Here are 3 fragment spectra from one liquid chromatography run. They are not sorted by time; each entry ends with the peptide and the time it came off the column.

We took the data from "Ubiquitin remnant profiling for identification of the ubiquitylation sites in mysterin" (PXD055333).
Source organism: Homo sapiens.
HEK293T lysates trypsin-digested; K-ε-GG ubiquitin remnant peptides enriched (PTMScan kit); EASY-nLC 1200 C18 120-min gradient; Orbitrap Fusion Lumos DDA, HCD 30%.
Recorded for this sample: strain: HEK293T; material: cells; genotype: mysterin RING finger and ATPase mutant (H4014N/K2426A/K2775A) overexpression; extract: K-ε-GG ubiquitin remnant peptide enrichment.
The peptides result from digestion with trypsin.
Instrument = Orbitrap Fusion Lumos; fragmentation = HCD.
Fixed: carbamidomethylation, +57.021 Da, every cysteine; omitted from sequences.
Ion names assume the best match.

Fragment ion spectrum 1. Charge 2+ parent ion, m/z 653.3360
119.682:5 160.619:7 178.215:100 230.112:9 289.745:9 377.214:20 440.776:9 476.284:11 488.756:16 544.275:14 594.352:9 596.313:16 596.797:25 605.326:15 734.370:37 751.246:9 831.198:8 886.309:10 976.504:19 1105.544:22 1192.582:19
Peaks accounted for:
ion	m/z
y(3) +TTR	377.214
y(4) +V	476.284
y(5) +E	605.326
y(6) +E	734.370
y(7) +K[GG]	976.504
y(7)^2	488.756
y(8) +E	1105.544
y(9) +S	1192.582
y(9)^2	596.797
y(8)-H2O^2	544.275
Ranking:
1. ISEK[GG]EEVTTR, very strong, 99%
Retention time: 37.5 min

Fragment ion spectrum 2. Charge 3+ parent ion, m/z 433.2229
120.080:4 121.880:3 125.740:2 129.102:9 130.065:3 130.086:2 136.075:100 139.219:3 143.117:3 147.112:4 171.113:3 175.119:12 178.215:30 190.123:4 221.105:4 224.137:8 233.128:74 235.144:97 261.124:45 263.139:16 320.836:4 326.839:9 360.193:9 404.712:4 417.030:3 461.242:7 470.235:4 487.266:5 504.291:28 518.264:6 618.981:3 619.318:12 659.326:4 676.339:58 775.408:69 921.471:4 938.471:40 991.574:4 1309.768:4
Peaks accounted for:
ion	m/z
y(1) +R	175.119
y(3) +SK[GG]	504.291
y(4) +D	619.318
y(5) +G	676.339
y(6) +V	775.408
y(7) +Y	938.471
y(8)^2 +P	518.264
b(2) +YV	263.139
b(3) +P	360.193
y(3)-NH3	487.266
a(2)	235.144
internal PY-CO	233.128
internal PY	261.124
Imm-Y	136.075
Ranking:
1. YVPYVGDSK[GG]R, very strong, 99%
Retention time: 44.6 min

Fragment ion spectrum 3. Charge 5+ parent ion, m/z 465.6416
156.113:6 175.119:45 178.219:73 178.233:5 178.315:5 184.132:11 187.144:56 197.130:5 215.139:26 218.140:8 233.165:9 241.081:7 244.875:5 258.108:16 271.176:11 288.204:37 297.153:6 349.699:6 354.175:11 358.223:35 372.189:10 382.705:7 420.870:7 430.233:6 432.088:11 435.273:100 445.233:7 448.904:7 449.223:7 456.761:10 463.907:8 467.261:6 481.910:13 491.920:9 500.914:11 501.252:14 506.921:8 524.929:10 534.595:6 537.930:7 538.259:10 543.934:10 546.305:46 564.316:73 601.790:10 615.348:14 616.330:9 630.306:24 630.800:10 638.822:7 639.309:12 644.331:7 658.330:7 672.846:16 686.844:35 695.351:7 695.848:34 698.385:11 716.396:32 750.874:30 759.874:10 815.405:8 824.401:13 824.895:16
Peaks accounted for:
ion	m/z
y(1) +R	175.119
y(2) +I	288.204
y(3) +F	435.273
y(3)^2	218.140
y(4) +E	564.316
b(2) +EK[GG]	372.189
b(10)^2	639.309
b(11)^2 +L	695.848
b(12)^2 +Q	759.874
b(12)^3	506.921
b(13)^2 +E	824.401
y(2)-NH3	271.176
y(4)-H2O	546.305
b(2)-H2O	354.175
b(3)-H2O	467.261
b(9)-H2O^2	601.790
b(10)-H2O^2	630.306
b(11)-H2O^2	686.844
b(12)-H2O^2	750.874
internal QE	258.108
b(13)^2 isotope	824.895
Ranking:
1. EK[GG]IDFQHAHGLQELEFIR, very strong, 99%
Retention time: 72.4 min